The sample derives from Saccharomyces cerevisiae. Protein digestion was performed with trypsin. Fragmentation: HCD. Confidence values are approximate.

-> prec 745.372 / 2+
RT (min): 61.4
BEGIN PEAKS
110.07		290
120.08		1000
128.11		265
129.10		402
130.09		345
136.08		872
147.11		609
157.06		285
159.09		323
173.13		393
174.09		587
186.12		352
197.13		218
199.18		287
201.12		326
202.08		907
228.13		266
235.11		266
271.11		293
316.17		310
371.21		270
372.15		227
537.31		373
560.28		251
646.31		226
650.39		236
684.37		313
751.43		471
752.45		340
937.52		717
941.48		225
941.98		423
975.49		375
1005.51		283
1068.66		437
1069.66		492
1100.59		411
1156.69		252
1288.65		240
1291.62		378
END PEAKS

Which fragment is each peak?
y1+ +K = 147.11 | y4+ +NYL = 537.31 | y5+ +L = 650.39 | y6+ +T = 751.43 | y7+ +W = 937.52 | y8+ +Y = 1100.59 | y10+ +ST = 1288.65 | b2+ +NS = 202.08 | y1-H2O+ = 129.10 | y1-NH3+ = 130.09 | b3-H2O+ = 271.11 | b4-H2O+ = 372.15 | a2+ = 174.09 | internal-LN = 228.13 | imm(Y) = 136.08 | imm(W) = 159.09

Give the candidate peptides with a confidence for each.
NSSTYWTLNYLK (prob. 0.99)

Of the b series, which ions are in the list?
b2.

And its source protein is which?
Exoribonuclease II, mitochondrial (DSS1, P39112), residues 884 to 895.

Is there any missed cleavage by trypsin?
Missed cleavages: none.

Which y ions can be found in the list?
y1, y4, y5, y6, y7, y8 and y10.